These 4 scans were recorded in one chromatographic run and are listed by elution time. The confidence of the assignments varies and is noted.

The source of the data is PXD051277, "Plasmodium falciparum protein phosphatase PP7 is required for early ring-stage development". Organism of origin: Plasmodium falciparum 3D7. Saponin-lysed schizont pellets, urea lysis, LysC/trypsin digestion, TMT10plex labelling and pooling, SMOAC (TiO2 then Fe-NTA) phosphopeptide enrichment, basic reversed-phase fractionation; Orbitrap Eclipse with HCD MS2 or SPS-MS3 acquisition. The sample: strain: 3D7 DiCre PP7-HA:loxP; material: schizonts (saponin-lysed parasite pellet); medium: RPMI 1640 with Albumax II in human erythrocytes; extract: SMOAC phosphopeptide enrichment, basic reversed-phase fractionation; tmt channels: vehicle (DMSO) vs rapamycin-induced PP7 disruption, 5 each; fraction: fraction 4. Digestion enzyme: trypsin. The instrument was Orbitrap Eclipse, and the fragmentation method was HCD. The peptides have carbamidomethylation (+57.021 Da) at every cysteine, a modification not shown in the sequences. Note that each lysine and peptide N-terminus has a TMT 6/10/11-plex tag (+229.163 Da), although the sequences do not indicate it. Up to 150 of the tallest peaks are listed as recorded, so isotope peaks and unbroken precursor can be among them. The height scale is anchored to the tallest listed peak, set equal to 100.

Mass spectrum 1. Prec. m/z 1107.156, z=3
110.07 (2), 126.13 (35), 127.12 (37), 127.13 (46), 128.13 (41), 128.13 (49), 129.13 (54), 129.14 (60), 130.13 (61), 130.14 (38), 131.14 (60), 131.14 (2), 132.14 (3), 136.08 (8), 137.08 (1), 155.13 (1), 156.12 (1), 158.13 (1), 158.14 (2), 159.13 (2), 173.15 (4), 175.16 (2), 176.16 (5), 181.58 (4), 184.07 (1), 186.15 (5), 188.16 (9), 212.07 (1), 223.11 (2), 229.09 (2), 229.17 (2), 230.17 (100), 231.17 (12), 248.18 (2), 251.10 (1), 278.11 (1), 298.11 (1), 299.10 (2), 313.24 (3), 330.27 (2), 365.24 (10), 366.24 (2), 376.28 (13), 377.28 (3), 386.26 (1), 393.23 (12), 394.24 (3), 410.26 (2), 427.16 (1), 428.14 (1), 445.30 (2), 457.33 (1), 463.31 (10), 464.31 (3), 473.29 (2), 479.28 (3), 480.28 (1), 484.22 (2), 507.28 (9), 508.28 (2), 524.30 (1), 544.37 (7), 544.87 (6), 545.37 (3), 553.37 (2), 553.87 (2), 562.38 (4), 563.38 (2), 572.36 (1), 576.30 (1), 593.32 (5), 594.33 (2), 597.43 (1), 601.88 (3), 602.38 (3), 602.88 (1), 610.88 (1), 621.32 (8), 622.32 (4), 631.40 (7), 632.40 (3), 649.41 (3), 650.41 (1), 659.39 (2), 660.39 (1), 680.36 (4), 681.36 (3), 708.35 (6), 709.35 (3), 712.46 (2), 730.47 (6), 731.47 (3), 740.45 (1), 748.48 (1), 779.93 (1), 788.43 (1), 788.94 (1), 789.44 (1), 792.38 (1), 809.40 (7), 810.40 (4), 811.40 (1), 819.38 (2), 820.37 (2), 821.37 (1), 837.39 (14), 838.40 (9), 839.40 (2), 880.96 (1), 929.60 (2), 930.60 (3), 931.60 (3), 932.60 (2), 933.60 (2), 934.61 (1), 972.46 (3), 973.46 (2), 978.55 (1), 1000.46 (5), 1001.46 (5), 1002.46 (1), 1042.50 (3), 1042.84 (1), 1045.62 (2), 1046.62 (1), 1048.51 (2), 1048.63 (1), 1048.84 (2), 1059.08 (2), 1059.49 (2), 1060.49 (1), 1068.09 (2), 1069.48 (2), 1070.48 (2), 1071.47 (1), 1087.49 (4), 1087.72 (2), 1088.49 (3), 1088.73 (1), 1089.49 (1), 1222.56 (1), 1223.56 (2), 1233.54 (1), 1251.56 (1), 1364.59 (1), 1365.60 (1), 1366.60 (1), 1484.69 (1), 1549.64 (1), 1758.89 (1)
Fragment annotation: 126.13 is reporter ion, 127.12 is reporter ion, 127.13 is reporter ion, 128.13 is reporter ion, 128.13 is reporter ion, 129.13 is reporter ion, 129.14 is reporter ion, 130.13 is reporter ion, 130.14 is reporter ion, 131.14 is reporter ion, 131.14 is reporter ion, 132.14 is reporter ion isotope, 136.08 is immonium Y, 137.08 is immonium Y isotope, 230.17 is cleaved tag, 231.17 is cleaved tag isotope, 365.24 is a1, 366.24 is a1 isotope, 376.28 is y1, 377.28 is y1 isotope, 393.23 is b1, 394.24 is b1 isotope, 445.30 is y2-H2O, 463.31 is y2, 464.31 is y2 isotope, 479.28 is a2, 480.28 is a2 isotope, 507.28 is b2, 508.28 is b2 isotope, 544.37 is y3-H2O, 545.37 is y3-H2O isotope, 562.38 is y3, 563.38 is y3 isotope, 572.36 is DKV internal, 593.32 is a3, 594.33 is a3 isotope, 601.88 is y7-H3PO4 2+, 602.38 is y7-H3PO4 2+ isotope, 602.88 is y7-H3PO4 2+ 2nd isotope, 621.32 is b3, 622.32 is b3 isotope, 631.40 is y4-H3PO4, 632.40 is y4-H3PO4 isotope, 659.39 is y8-H3PO4 2+, 680.36 is a4, 681.36 is a4 isotope, 708.35 is b4, 709.35 is b4 isotope, 730.47 is y5-H3PO4, 731.47 is y5-H3PO4 isotope, 788.43 is y10-H3PO4 2+, 788.94 is y10-H3PO4 2+ isotope, 789.44 is y10-H3PO4 2+ 2nd isotope, 809.40 is a5, 810.40 is a5 isotope, 811.40 is a5 2nd isotope, 819.38 is b5-H2O, 820.37 is b5-NH3, 821.37 is b5-NH3 isotope, 837.39 is b5, 838.40 is b5 isotope, 839.40 is b5 2nd isotope, 972.46 is a6, 973.46 is a6 isotope, 1000.46 is b6, 1001.46 is b6 isotope, 1002.46 is b6 2nd isotope, 1059.49 is a7, 1060.49 is a7 isotope, 1069.48 is b7-H2O, 1070.48 is b7-H2O isotope, 1071.47 is b7-H2O 2nd isotope, 1087.49 is b7, 1087.72 is y6-H3PO4, 1088.49 is b7 isotope, 1088.73 is y6-H3PO4 isotope, 1089.49 is b7 2nd isotope, 1364.59 is b9, 1365.60 is b9 isotope, 1366.60 is b9 2nd isotope
Best hit: YNNSEYSYNS[Phospho]DEEDDKVS[Phospho]VSK [90%]; alternatively YNNSEYSY[Phospho]NSDEEDDKVS[Phospho]VSK [5%]
Localization is not certain.
Modified residues: phosphorylation on S10 and phosphorylation on S18
Chemical formula: C127[13C]12H212N29[15N]3O57P2
Share of listed intensity explained: 86%
Bonds covered: 11 of 20
Neutral mass: 3318.446 Da
Order not fixed by the main ion series: Y8-N9, S10-S18

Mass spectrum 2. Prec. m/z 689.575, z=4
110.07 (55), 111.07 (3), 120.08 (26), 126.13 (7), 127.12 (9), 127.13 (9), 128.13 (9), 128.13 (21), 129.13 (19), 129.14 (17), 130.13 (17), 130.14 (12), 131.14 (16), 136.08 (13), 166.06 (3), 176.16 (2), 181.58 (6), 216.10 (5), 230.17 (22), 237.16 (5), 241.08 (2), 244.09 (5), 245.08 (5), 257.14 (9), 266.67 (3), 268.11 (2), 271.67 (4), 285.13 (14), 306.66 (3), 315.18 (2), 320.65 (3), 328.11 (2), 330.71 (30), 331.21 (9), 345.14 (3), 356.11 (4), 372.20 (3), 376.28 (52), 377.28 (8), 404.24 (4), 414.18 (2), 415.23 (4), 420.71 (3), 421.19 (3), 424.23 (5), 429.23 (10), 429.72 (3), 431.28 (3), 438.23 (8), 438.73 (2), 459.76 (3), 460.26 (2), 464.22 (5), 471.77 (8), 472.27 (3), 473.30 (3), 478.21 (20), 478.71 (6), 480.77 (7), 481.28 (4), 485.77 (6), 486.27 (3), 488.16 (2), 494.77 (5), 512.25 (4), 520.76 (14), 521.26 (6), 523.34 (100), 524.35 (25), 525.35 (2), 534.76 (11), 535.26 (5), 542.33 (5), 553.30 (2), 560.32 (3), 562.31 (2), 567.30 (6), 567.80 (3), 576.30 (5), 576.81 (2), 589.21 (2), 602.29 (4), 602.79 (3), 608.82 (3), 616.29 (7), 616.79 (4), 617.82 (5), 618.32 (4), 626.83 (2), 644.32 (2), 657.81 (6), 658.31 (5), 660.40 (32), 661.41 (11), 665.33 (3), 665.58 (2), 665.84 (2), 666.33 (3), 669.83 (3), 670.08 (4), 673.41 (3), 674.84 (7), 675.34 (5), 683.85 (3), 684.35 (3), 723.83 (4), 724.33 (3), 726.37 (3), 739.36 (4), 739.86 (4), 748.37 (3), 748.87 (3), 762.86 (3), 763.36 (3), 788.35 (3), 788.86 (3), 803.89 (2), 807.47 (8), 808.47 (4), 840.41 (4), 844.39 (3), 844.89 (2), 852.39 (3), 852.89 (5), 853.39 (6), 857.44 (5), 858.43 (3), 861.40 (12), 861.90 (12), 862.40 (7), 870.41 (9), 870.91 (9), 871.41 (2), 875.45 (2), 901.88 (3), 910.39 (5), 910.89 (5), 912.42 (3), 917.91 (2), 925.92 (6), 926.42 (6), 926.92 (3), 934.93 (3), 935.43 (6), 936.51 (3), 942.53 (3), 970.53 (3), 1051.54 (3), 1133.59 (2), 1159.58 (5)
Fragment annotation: 110.07 is immonium H, 111.07 is immonium H isotope, 120.08 is immonium F, 126.13 is reporter ion, 127.12 is reporter ion, 127.13 is reporter ion, 128.13 is reporter ion, 128.13 is reporter ion, 129.13 is reporter ion, 129.14 is reporter ion, 130.13 is reporter ion, 130.14 is reporter ion, 131.14 is reporter ion, 136.08 is immonium Y, 216.10 is TN internal, 230.17 is cleaved tag, 237.16 is b2 2+, 244.09 is NE internal, 245.08 is ED internal, 257.14 is FH-CO internal, 271.67 is b3-H3PO4 2+, 285.13 is FH internal, 315.18 is b4-H3PO4 2+, 320.65 is b3 2+, 330.71 is y3 2+, 331.21 is y3 2+ isotope, 345.14 is TNE internal, 372.20 is b5-H3PO4 2+, 376.28 is y1, 377.28 is y1 isotope, 404.24 is y4 2+, 414.18 is EFH internal, 421.19 is b5 2+, 429.23 is b6-H3PO4 2+, 429.72 is b6-H3PO4 2+ isotope, 459.76 is y5-H2O 2+, 460.26 is y5-H2O 2+ isotope, 473.30 is b2, 478.21 is b6 2+, 478.71 is b6 2+ isotope, 485.77 is b7-H3PO4 2+, 486.27 is b7-H3PO4 2+ isotope, 488.16 is NEED internal, 523.34 is y2, 524.35 is y2 isotope, 525.35 is y2 2nd isotope, 534.76 is b7 2+, 535.26 is b7 2+ isotope, 542.33 is b3-H3PO4, 567.30 is b8-H3PO4 2+, 567.80 is b8-H3PO4 2+ isotope, 616.29 is b8 2+, 616.79 is b8 2+ isotope, 617.82 is b9-H3PO4 2+, 618.32 is b9-H3PO4 2+ isotope, 657.81 is b9-H2O 2+, 658.31 is b9-H2O 2+ isotope, 660.40 is y3, 661.41 is y3 isotope, 674.84 is b10-H3PO4 2+, 675.34 is b10-H3PO4 2+ isotope, 723.83 is b10 2+, 724.33 is b10 2+ isotope, 739.36 is b11-H3PO4 2+, 739.86 is b11-H3PO4 2+ isotope, 762.86 is y10 2+, 763.36 is y10 2+ isotope, 788.35 is b11 2+, 788.86 is b11 2+ isotope, 803.89 is b12-H3PO4 2+, 807.47 is y4, 808.47 is y4 isotope, 844.39 is y11 2+, 844.89 is y11 2+ isotope, 857.44 is b6-H3PO4, 861.40 is b13-H3PO4 2+, 861.90 is b13-H3PO4 2+ isotope, 862.40 is b13-H3PO4 2+ 2nd isotope, 901.88 is b13-NH3 2+, 910.39 is b13 2+, 910.89 is b13 2+ isotope, 925.92 is b14-H3PO4 2+, 926.42 is b14-H3PO4 2+ isotope, 926.92 is b14-H3PO4 2+ 2nd isotope, 936.51 is y5, 970.53 is b7-H3PO4, 1051.54 is y6, 1133.59 is b8-H3PO4
Best hit: SRS[Phospho]SNNIYTNEEDEFHFK [90%]
Modified residues: phosphorylation on S3
Chemical formula: C111[13C]8H178N29[15N]2O42P
Share of listed intensity explained: 78%
Bonds covered: 14 of 17
Neutral mass: 2754.271 Da
Order not fixed by the main ion series: S1-R2, S4-N5, T9-N10

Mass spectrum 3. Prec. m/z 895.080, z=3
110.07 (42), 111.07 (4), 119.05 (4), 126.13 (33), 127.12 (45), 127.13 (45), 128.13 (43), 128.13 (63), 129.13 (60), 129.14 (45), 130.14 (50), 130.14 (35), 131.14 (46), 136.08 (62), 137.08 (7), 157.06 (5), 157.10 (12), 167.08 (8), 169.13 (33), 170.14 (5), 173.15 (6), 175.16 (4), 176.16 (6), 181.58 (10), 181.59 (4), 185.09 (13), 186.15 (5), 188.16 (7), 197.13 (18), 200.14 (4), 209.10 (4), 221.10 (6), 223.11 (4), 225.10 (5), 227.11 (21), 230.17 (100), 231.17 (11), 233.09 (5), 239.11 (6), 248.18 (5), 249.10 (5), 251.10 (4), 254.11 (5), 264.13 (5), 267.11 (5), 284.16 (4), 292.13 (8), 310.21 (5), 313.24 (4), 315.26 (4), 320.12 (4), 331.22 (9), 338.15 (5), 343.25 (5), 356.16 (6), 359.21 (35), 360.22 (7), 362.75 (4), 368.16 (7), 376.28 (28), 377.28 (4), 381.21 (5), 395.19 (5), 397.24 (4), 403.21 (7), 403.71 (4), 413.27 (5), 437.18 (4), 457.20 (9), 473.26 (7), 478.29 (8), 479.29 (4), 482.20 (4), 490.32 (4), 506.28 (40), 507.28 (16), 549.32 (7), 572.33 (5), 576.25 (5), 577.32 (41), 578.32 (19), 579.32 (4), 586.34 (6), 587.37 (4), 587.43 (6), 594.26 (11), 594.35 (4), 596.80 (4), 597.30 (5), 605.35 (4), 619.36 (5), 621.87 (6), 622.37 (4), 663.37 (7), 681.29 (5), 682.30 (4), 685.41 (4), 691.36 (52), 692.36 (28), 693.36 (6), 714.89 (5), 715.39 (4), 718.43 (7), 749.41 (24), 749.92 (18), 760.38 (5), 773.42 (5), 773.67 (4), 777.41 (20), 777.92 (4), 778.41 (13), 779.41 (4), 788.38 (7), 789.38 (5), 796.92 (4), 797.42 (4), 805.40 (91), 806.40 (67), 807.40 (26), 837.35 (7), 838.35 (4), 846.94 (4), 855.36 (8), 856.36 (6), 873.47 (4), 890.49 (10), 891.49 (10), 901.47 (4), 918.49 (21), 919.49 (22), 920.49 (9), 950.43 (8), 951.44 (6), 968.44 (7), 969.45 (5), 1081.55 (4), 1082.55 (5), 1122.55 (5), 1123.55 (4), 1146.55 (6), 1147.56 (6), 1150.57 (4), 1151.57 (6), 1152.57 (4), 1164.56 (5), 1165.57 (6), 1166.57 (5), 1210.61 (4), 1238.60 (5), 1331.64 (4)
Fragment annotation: 110.07 is immonium H, 111.07 is immonium H isotope, 126.13 is reporter ion, 127.12 is reporter ion, 127.13 is reporter ion, 128.13 is reporter ion, 128.13 is reporter ion, 129.13 is reporter ion, 129.14 is reporter ion, 130.14 is reporter ion, 130.14 is reporter ion, 131.14 is reporter ion, 136.08 is immonium Y, 137.08 is immonium Y isotope, 157.10 is SP-CO internal, 167.08 is SP-H2O internal, 169.13 is PV-CO internal, 170.14 is PV-CO internal isotope, 185.09 is SP internal, 197.13 is PV internal, 209.10 is y2-H2O, 221.10 is HT-H2O internal, 223.11 is YS-CO internal, 225.10 is SH internal, 227.11 is y2, 230.17 is cleaved tag, 231.17 is cleaved tag isotope, 233.09 is YS-H2O internal, 239.11 is HT internal, 249.10 is EH-H2O internal, 251.10 is YS internal, 267.11 is EH internal, 310.21 is PVL internal, 331.22 is a1, 338.15 is y3-H2O, 356.16 is y3, 359.21 is b1, 360.22 is b1 isotope, 368.16 is HTE internal, 397.24 is PVLS internal, 457.20 is y4, 478.29 is a2, 479.29 is a2 isotope, 506.28 is b2, 507.28 is b2 isotope, 549.32 is a3, 576.25 is y5-H2O, 577.32 is b3, 578.32 is b3 isotope, 579.32 is b3 2nd isotope, 594.26 is y5, 663.37 is a4, 681.29 is y6, 682.30 is y6 isotope, 691.36 is b4, 692.36 is b4 isotope, 693.36 is b4 2nd isotope, 777.41 is a5, 778.41 is a5 isotope, 779.41 is a5 2nd isotope, 788.38 is b5-NH3, 789.38 is b5-NH3 isotope, 805.40 is b5, 806.40 is b5 isotope, 807.40 is b5 2nd isotope, 837.35 is y8-H2O, 838.35 is y8-H2O isotope, 855.36 is y8, 856.36 is y8 isotope, 890.49 is a6, 891.49 is a6 isotope, 901.47 is b6-NH3, 918.49 is b6, 919.49 is b6 isotope, 920.49 is b6 2nd isotope, 950.43 is y9-H2O, 951.44 is y9-H2O isotope, 968.44 is y9, 969.45 is y9 isotope, 1081.55 is b7, 1082.55 is b7 isotope, 1146.55 is y11-H2O, 1147.56 is y11-H2O isotope, 1150.57 is b8-H2O, 1151.57 is b8-H2O isotope, 1152.57 is b8-H2O 2nd isotope, 1164.56 is y11, 1165.57 is y11 isotope, 1166.57 is y11 2nd isotope
Best hit: EFANNIYSSPS[Phospho]PVLSSSHTEHA [60%]; alternatively EFANNIYSS[Phospho]PSPVLSSSHTEHA [25%]; alternatively EFANNIYS[Phospho]SPSPVLSSSHTEHA [15%]
Localization is not certain.
Neutral mass: 2682.218 Da

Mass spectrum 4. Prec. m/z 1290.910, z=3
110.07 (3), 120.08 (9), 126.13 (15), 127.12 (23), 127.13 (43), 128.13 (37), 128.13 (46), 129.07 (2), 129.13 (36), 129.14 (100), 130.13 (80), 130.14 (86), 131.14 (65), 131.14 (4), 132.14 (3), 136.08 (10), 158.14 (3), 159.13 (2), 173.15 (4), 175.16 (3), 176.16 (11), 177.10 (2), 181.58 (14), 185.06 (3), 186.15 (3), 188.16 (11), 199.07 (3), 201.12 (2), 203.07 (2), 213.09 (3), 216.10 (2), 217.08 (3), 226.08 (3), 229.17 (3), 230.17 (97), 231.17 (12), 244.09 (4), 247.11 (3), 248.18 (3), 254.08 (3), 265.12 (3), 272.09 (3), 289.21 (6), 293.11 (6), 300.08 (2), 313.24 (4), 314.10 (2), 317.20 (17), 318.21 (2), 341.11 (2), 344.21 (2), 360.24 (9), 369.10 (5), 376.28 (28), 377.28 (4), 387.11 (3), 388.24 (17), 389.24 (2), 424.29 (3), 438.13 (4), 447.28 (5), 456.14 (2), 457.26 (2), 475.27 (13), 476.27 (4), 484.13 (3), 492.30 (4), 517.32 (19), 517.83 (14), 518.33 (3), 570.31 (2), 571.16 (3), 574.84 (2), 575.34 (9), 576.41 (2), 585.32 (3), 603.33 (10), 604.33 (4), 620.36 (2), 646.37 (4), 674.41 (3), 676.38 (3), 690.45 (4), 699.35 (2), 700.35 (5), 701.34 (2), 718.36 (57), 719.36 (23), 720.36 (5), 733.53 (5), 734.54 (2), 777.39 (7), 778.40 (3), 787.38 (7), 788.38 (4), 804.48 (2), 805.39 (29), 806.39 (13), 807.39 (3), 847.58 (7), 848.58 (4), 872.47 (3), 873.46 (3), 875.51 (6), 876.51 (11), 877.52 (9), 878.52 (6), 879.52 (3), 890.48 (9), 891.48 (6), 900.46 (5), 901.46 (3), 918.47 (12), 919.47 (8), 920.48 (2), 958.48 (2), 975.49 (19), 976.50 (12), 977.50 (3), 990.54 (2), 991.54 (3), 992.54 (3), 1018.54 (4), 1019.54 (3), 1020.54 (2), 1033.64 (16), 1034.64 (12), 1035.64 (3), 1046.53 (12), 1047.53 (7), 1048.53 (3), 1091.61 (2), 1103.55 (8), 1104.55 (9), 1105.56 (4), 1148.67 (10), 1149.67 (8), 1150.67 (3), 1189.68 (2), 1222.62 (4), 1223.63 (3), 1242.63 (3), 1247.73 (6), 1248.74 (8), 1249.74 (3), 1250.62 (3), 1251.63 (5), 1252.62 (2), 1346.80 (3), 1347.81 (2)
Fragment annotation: 120.08 is immonium F, 126.13 is reporter ion, 127.12 is reporter ion, 127.13 is reporter ion, 128.13 is reporter ion, 128.13 is reporter ion, 129.07 is GA internal, 129.13 is reporter ion, 129.14 is reporter ion, 130.13 is reporter ion, 130.14 is reporter ion, 131.14 is reporter ion, 131.14 is reporter ion, 132.14 is reporter ion isotope, 136.08 is immonium Y, 185.06 is DS-H2O internal, 199.07 is SE-H2O internal, 201.12 is SL internal, 203.07 is DS internal, 216.10 is SQ internal, 217.08 is SE internal, 230.17 is cleaved tag, 231.17 is cleaved tag isotope, 244.09 is QD internal, 265.12 is EY-CO internal, 289.21 is a1, 293.11 is EY internal, 317.20 is b1, 318.21 is b1 isotope, 360.24 is a2, 376.28 is y1, 377.28 is y1 isotope, 388.24 is b2, 389.24 is b2 isotope, 424.29 is y3 2+, 447.28 is a3, 457.26 is b3-H2O, 475.27 is b3, 476.27 is b3 isotope, 517.32 is y5 2+, 517.83 is y5 2+ isotope, 518.33 is y5 2+ 2nd isotope, 574.84 is y6 2+, 575.34 is a4, 585.32 is b4-H2O, 603.33 is b4, 604.33 is b4 isotope, 700.35 is b5-H2O, 701.34 is b5-NH3, 718.36 is b5, 719.36 is b5 isotope, 720.36 is b5 2nd isotope, 733.53 is y2, 734.54 is y2 isotope, 777.39 is a6, 778.40 is a6 isotope, 787.38 is b6-H2O, 788.38 is b6-H2O isotope, 805.39 is b6, 806.39 is b6 isotope, 807.39 is b6 2nd isotope, 847.58 is y3, 848.58 is y3 isotope, 890.48 is a7, 891.48 is a7 isotope, 900.46 is b7-H2O, 901.46 is b7-H2O isotope, 918.47 is b7, 919.47 is b7 isotope, 920.48 is b7 2nd isotope, 975.49 is b8, 976.50 is b8 isotope, 977.50 is b8 2nd isotope, 1018.54 is a9, 1019.54 is a9 isotope, 1020.54 is a9 2nd isotope, 1033.64 is y5, 1034.64 is y5 isotope, 1035.64 is y5 2nd isotope, 1046.53 is b9, 1047.53 is b9 isotope, 1048.53 is b9 2nd isotope, 1103.55 is b10, 1104.55 is b10 isotope, 1105.56 is b10 2nd isotope, 1148.67 is y6, 1149.67 is y6 isotope, 1150.67 is y6 2nd isotope, 1222.62 is a11, 1223.63 is a11 isotope, 1247.73 is y7, 1248.74 is y7 isotope, 1249.74 is y7 2nd isotope, 1250.62 is b11, 1346.80 is y8, 1347.81 is y8 isotope
Best hit: SASQDSLGAGFS[Phospho]DS[Phospho]DSDSEYEVVDGENKK [15%]; alternatively SASQDSLGAGFS[Phospho]DSDS[Phospho]DSEYEVVDGENKK [10%]; alternatively SASQDSLGAGFS[Phospho]DSDSDSEY[Phospho]EVVDGENKK [10%]; alternatively SASQDSLGAGFSDS[Phospho]DS[Phospho]DSEYEVVDGENKK [10%]; alternatively anything else [55%]
Localization is not certain.
Neutral mass: 3869.708 Da